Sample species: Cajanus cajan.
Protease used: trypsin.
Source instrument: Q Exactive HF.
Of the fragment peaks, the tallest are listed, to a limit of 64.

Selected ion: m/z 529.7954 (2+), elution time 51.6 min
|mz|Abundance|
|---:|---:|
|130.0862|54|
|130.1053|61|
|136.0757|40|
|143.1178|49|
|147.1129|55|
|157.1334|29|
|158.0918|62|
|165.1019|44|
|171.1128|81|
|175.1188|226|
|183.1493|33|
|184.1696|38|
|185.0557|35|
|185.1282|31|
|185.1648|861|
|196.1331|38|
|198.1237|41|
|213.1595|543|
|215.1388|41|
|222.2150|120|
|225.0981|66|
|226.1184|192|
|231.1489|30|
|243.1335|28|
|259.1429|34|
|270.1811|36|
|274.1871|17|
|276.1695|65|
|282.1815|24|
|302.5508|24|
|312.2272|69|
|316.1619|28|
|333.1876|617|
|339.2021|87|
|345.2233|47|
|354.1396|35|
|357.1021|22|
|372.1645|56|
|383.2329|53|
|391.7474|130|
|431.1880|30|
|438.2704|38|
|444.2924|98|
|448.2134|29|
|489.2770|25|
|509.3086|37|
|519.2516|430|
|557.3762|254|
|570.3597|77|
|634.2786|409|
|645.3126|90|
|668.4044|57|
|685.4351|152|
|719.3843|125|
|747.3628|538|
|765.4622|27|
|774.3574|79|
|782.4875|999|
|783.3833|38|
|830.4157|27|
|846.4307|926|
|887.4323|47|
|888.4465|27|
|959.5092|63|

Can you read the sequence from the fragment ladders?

The precursor, m/z 529.7954 with charge state 2+, has neutral mass 1057.576 Da.

With water plus a proton (19.018) as the starting point, the y ladder from the C-terminus reads:
y1 175.1188: +156.1010 = R
y2 276.1695: +101.0507 = T
y3 333.1876: +57.0181 = G
y4 448.2134: +115.0258 = D
y5 519.2516: +71.0382 = A
y6 634.2786: +115.0270 = D
y7 747.3628: +113.0842 = L/I
y8 846.4307: +99.0679 = V
y9 959.5092: +113.0785 = L/I
The whole peptide (MH+) lies 99.07 above the last y ion, matching V

b-ion ladder, read starting at the N-terminus, from a single proton (1.007):
b2 213.1595: +212.1522 = a mass that would fit L/I + V
b3 312.2272: +99.0677 = V

The peptide in the match is VIVLDADGTR, at 1057.577 Da by calculation. The mass differences alone cannot distinguish L from I.

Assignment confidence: very high
Peak identities: 158.0918: y1-NH3 | 175.1188: y1 | 185.1648: a2 | 213.1595: b2 | 259.1429: y2-NH3 | 276.1695: y2 | 312.2272: b3 | 316.1619: y3-NH3 | 333.1876: y3 | 431.1880: y4-NH3 | 448.2134: y4 | 519.2516: y5 | 634.2786: y6 | 747.3628: y7 | 846.4307: y8 | 959.5092: y9